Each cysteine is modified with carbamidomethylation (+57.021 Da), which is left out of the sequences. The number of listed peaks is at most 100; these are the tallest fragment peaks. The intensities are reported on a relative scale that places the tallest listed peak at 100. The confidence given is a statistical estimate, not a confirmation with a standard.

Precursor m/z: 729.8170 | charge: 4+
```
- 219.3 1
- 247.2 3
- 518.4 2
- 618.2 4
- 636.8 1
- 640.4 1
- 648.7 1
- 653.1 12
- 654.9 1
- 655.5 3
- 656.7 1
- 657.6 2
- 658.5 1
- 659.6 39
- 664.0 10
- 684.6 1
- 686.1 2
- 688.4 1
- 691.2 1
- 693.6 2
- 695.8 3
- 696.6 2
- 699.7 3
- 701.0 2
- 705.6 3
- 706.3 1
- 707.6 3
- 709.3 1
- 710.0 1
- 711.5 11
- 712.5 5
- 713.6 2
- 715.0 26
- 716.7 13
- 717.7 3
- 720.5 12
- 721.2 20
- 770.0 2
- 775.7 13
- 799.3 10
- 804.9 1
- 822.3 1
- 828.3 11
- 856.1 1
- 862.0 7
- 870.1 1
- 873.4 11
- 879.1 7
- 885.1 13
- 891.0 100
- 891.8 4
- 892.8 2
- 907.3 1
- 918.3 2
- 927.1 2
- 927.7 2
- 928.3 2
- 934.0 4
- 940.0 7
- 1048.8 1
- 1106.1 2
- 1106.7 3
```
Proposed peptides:
1) VFSTSAIDEDNENEHQDDTEDQIHK (prob. 99%)
Precursor error: +2.0 ppm
Cleavages seen: 8 of 24
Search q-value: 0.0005
From protein: Sterol esterase TGL1 (TGL1, P34163)
Position in protein: 490-514
Residues whose order the peaks leave open: D8-D10, N11-K25
Peak assignments: 618.2 = y15+++ | 1106.1 = y18++ | 775.7 = y19+++ | 799.3 = y20+++ | 828.3 = y21+++ | 862.0 = y22+++ | 891.0 = y23+++ | 940.0 = y24+++ | 247.2 = b2+

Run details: Source organism: Saccharomyces cerevisiae. Sample conditions: material: mother cells; treatment: alpha-factor synchronization; time: one cell cycle after G1 release; fraction: fraction 2. The sample was digested using trypsin. Instrument | LTQ Orbitrap. MS2 resolution: low (0.5 m/z tolerance).